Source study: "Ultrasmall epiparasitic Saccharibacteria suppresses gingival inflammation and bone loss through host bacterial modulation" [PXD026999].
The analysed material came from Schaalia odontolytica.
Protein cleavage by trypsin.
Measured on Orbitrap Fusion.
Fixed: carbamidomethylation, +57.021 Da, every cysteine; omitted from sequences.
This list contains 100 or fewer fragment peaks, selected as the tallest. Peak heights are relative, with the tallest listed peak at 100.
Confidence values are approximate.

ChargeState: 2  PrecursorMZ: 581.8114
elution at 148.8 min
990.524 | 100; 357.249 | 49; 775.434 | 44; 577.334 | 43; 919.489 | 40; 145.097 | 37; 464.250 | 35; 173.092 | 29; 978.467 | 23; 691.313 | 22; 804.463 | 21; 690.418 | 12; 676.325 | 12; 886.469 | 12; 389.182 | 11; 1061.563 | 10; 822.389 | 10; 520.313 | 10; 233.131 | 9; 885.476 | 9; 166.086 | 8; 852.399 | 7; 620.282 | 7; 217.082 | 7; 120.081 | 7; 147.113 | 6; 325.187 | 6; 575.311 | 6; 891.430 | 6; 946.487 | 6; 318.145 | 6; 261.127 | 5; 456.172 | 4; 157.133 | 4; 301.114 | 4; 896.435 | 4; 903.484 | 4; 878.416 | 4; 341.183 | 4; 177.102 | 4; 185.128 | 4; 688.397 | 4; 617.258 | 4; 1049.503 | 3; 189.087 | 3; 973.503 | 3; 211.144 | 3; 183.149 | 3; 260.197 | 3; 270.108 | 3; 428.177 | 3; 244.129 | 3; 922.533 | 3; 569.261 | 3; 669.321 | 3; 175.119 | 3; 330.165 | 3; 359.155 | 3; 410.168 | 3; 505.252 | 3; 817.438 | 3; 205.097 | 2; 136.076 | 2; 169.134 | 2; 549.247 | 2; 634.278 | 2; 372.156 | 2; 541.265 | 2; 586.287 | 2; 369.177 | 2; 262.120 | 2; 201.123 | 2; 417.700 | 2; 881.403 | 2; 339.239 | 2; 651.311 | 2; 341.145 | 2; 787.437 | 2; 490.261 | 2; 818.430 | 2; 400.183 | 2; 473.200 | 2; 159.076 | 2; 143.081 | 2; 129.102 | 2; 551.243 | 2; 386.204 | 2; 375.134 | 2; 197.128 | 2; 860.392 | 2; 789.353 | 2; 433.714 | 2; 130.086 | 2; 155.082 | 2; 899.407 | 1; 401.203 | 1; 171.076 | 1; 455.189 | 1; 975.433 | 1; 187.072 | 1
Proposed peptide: TAADNIGYPLK
Chance of being right: 0.99
Mods: none
Error: +4.5 ppm
Matched intensity: 53%
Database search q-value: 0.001
Neutral mass: 1161.608 Da
Fragment ions:
y1	147.113
y2	260.197
y3	357.249
y4	520.313
y5	577.334
y6	690.418
y7	804.463
y8	919.489
y9	990.524
y10	1061.563
b2	173.092
b3	244.129
b4	359.155
b5	473.200
b6	586.287
y1-H2O	129.102
y1-NH3	130.086
y3-H2O	339.239
y7-NH3	787.437
y9-NH3	973.503
b2-H2O	155.082
b4-H2O	341.145
b5-H2O	455.189
b5-NH3	456.172
b6-NH3	569.261
a2	145.097
internal-AA	143.081
internal-AD-CO	159.076
internal-PL-CO	183.149
internal-AD	187.072
internal-PL	211.144
internal-ADN	301.114
internal-GYP	318.145
internal-DNIG	400.183
Imm-Y	136.076